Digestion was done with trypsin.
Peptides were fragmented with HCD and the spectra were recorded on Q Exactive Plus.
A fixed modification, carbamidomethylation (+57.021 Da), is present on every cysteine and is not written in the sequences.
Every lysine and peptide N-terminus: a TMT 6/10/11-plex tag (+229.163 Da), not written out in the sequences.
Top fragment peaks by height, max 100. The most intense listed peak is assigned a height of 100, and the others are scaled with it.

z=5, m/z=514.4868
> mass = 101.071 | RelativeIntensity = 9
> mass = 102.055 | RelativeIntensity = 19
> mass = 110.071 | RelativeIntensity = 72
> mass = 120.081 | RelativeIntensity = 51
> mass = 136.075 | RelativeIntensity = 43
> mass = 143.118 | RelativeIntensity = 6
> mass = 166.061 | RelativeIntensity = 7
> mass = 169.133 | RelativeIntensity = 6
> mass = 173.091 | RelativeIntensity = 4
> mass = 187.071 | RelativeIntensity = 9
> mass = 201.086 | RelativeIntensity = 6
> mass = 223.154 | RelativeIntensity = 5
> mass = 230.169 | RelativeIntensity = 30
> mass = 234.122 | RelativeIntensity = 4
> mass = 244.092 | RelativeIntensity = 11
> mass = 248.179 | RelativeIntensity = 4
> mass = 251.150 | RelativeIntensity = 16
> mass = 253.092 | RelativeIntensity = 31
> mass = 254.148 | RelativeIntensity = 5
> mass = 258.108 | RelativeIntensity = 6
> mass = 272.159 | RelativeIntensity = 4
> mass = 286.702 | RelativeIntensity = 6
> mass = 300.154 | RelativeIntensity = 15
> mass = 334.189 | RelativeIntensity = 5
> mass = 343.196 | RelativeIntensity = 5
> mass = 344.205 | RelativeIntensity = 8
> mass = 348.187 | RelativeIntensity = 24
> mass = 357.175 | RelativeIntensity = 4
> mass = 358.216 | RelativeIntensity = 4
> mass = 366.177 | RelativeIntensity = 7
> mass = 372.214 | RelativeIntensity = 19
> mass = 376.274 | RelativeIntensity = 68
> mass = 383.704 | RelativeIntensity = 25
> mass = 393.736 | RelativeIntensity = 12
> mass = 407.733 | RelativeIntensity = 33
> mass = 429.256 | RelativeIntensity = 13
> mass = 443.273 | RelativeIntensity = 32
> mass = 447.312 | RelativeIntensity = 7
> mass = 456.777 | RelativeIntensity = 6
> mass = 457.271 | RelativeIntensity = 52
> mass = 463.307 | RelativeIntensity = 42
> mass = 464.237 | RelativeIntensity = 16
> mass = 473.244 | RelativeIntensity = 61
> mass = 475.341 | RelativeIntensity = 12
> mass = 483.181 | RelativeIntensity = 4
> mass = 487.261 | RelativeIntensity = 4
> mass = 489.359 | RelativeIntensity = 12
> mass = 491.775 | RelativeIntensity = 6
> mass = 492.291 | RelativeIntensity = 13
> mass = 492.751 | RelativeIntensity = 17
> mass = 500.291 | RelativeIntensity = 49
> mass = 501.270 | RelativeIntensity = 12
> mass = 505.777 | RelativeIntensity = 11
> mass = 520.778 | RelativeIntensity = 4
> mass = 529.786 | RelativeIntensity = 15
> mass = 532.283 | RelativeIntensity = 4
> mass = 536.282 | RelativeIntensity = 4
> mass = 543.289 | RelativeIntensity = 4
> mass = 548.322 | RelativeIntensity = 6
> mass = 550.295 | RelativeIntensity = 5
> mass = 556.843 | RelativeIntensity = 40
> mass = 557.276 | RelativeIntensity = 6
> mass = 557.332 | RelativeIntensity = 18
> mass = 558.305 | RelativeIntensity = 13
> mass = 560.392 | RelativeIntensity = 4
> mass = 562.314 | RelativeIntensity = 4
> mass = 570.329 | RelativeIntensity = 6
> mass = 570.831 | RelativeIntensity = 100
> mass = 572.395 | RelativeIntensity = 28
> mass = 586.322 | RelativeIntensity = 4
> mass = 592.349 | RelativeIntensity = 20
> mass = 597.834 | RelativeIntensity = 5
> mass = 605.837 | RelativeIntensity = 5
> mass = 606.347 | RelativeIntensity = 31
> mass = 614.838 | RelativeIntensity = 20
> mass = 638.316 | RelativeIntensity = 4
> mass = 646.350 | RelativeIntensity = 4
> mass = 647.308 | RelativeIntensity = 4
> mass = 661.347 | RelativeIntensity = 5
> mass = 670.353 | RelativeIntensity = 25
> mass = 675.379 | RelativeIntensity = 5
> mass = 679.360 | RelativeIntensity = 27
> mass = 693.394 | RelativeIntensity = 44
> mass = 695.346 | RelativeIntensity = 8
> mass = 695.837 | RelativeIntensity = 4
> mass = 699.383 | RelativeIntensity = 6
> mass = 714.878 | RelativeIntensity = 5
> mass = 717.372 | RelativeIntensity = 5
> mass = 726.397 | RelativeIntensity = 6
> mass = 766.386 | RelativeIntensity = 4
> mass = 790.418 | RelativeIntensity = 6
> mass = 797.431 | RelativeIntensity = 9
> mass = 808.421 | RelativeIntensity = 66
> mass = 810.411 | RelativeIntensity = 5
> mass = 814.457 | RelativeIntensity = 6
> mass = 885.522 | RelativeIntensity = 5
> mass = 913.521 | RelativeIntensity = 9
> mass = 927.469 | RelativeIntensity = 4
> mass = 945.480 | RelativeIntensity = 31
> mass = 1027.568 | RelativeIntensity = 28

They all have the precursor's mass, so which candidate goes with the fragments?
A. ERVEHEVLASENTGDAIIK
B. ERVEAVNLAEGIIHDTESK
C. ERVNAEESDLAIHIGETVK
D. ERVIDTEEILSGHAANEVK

B, which is ERVEAVNLAEGIIHDTESK. Count of matched b and y ions: 4 for A, 21 for B, 3 for C and 3 for D.

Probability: 0.99
Peak assignments:
  376.274 y1
  463.307 y2
  592.349 y3
  693.394 y4
  808.421 y5
  945.480 y6
  473.244 y6^2+
  529.786 y7^2+
  586.322 y8^2+
  614.838 y9^2+
  679.360 y10^2+
  714.878 y11^2+
  372.214 b4^2+
  814.457 b5
  407.733 b5^2+
  913.521 b6
  457.271 b6^2+
  1027.568 b7
  570.831 b8^2+
  606.347 b9^2+
  699.383 b11^2+
  223.154 y2-H2O^2+
  675.379 y4-H2O
  790.418 y5-H2O
  927.469 y6-H2O
  464.237 y6-H2O^2+
  520.778 y7-H2O^2+
  605.837 y9-H2O^2+
  670.353 y10-H2O^2+
  726.397 b4-NH3
  797.431 b5-NH3
  505.777 b7-NH3^2+
  562.314 b8-NH3^2+
  597.834 b9-NH3^2+
  173.091 internal-EA-CO
  187.071 internal-EG
  201.086 internal-EA
  251.150 internal-IH
  253.092 internal-HD
  258.108 internal-AEG
  300.154 internal-VEA
  366.177 internal-IHD
  483.181 internal-HDTE
  102.055 immonium E
  110.071 immonium H
  230.169 tag ion